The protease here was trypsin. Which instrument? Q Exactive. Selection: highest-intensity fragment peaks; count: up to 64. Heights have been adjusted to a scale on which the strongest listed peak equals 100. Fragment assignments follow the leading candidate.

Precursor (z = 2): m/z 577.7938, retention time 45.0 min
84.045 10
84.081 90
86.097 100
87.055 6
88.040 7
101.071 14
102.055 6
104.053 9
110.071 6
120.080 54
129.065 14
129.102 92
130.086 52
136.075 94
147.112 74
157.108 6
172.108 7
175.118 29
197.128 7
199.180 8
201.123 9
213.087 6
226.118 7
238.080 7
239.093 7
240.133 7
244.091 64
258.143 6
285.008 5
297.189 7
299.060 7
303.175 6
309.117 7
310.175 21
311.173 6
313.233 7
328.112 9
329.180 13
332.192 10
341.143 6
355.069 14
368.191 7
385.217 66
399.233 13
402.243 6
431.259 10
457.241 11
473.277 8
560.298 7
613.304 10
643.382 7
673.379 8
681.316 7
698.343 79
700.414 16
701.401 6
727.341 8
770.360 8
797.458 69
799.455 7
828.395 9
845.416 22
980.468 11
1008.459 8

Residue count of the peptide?
9 residues long.

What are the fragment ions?
147.112 (y1+ +K), 310.175 (y2+ +Y), 457.241 (y3+ +F), 770.360 (y6+ +PTD), 385.217 (b3+ +RLD), 698.343 (b6+ +PTD), 845.416 (b7+ +F), 129.102 (y1-H2O+), 130.086 (y1-NH3+), 980.468 (y8-H2O+), 368.191 (b3-NH3+), 681.316 (b6-NH3+), 828.395 (b7-NH3+), 213.087 (internal DP), 84.081 (imm(K-NH3)), 86.097 (imm(L/I)), 88.040 (imm(D)), 120.080 (imm(F)), 136.075 (imm(Y))

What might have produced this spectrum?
{"RLDPTDFYK": 0.98}
Likely also present: AGDLPGGIAAGVR, charge 2, m/z 577.32; its peaks: 129.065 (b2+), 175.118 (y1+), 244.091 (b3+), 402.243 (y4+), 473.277 (y5+), 643.382 (y7+), 797.458 (y9+)